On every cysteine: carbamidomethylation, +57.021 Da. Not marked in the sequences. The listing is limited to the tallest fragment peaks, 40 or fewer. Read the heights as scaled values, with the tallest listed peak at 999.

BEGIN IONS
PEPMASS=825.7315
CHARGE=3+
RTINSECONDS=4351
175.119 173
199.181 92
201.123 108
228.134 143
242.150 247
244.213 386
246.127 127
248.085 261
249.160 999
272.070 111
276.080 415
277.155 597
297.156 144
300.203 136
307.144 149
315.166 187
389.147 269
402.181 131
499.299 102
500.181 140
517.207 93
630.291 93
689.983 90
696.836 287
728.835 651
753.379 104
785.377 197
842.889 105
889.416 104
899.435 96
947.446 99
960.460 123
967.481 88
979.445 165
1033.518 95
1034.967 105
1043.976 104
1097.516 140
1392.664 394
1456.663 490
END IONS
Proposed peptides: {"YIIQCIDIPFDHAEM[Oxidation]NPNIR": "almost certain, 99%"}
Modifications: oxidation on M15; Elemental formula: C109H167N29O33S2; Theoretical neutral mass: 2474.1723 Da; Precursor mass error: +0.2 ppm; Bonds covered: 11 of 19; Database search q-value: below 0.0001; Observed mass: 2474.173 Da; Order not shown by the fragments: Y1-I2, I3-Q4, P9-D11, E14-N16, P17-I19
Peak assignments: y1 = 175.12, NI internal = 228.13, IQ internal = 242.15, a2 = 249.16, b2 = 277.16, CID internal = 389.15, IQC internal = 402.18, y4 = 499.30, QCID internal = 517.21, y12-64(2+) = 696.84, y12(2+) = 728.84, y13-64(2+) = 753.38, y13(2+) = 785.38, y14(2+) = 842.89, y7 = 889.42, y15(2+) = 899.44, y16-64(2+) = 947.45, y8 = 960.46, y16(2+) = 979.45, y9-64 = 1033.52, y17-17(2+) = 1034.97, y9 = 1097.52, y12-64 = 1392.66, y12 = 1456.66

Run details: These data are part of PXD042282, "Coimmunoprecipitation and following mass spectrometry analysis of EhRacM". Taxonomy: Entamoeba histolytica HM-1:IMSS. Sample conditions: strain: HM-1:IMSS; material: trophozoites; genotype: empty vector (pEhEx-HA mock); treatment: DSP crosslinking; medium: BIS medium; extract: anti-HA co-immunoprecipitation eluate. Proteins were digested with trypsin. Acquisition instrument: Orbitrap Fusion Lumos.